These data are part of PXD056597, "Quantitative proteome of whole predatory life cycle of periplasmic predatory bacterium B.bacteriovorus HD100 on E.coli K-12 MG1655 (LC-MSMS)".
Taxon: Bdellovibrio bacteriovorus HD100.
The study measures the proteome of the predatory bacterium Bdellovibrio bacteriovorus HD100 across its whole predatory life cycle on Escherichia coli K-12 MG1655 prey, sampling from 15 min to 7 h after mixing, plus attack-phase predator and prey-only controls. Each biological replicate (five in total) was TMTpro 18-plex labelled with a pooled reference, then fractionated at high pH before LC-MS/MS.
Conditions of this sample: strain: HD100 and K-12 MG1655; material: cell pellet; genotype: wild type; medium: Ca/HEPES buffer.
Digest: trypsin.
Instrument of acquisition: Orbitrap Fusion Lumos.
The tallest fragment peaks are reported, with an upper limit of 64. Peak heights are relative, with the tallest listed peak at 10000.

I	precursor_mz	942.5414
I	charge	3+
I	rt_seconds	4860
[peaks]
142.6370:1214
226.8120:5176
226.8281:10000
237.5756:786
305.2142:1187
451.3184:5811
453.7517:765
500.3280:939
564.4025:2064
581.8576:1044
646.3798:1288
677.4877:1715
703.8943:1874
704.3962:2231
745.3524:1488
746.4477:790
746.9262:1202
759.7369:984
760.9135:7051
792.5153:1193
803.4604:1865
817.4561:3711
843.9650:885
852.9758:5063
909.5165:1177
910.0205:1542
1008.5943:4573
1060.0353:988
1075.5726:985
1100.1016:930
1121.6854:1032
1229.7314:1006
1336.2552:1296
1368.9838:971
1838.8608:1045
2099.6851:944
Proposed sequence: [TMTpro]-YK[TMTpro]VYEDNIAISEDLIK[TMTpro] - near certain
Calculated mass: 2824.6044 Da
Precursor mass error: -0.7 ppm
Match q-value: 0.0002
Source protein: Prolyl oligopeptidase family protein (Bd3466, Q6MHS4)
Taxon: Bdellovibrio bacteriovorus
Neutral mass: 2824.602 Da
Residues whose order the peaks leave open: Y1-V3, S11-E12
Peaks accounted for:
m/z 305.2142: cleaved tag
m/z 451.3184: y1
m/z 500.3280: b3++
m/z 564.4025: y2
m/z 581.8576: b4++
m/z 646.3798: b5++
m/z 677.4877: y3
m/z 703.8943: b6++
m/z 704.3962: b6++ M+1
m/z 760.9135: b7++
m/z 792.5153: y4
m/z 817.4561: b8++
m/z 843.9650: b9-H2O++
m/z 852.9758: b9++
m/z 909.5165: b10++
m/z 910.0205: b10++ M+1
m/z 1008.5943: y6